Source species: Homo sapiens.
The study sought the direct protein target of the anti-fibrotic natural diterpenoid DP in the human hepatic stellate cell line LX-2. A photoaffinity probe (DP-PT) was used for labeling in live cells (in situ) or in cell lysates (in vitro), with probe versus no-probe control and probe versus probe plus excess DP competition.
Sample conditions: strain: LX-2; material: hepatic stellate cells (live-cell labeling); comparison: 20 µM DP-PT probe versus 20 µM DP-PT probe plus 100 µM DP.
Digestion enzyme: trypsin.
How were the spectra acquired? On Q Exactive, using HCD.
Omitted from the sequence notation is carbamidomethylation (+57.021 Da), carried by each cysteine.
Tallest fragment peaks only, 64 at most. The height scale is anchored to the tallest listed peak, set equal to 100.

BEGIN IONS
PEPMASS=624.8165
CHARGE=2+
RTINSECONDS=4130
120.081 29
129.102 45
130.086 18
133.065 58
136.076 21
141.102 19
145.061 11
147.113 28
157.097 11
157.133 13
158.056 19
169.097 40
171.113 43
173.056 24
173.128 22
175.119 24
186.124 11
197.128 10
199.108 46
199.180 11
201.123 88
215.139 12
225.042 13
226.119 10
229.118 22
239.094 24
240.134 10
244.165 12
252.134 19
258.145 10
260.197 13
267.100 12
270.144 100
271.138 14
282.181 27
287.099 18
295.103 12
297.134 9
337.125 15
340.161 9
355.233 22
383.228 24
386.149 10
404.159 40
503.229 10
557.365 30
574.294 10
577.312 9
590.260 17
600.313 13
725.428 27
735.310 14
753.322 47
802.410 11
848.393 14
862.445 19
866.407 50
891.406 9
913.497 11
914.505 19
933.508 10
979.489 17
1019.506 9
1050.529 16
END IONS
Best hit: TPAIIYSVHTM(ox) [0.98]
Modifications: oxidation on M11
Calculated mass: 1247.6220 Da
Precursor error: -2.9 ppm
Share of listed intensity explained: 41%
Taxon: Homo sapiens
Measured neutral mass: 1247.618 Da
Termini: one end was not made by the enzyme
Order taken from the database: T10-M11
Identified fragments:
267.10	y2+
404.16	y3+
503.23	y4+
590.26	y5+
753.32	y6+
866.41	y7+
979.49	y8+
1050.53	y9+
574.29	y10++
199.11	b2+
270.14	b3+
383.23	b4+
340.16	y3-CH4SO+
386.15	y3-H2O+
735.31	y6-H2O+
802.41	y7-CH4SO+
848.39	y7-H2O+
252.13	b3-H2O+
171.11	a2+
355.23	a4+
282.18	internal-PAI
136.08	immonium Y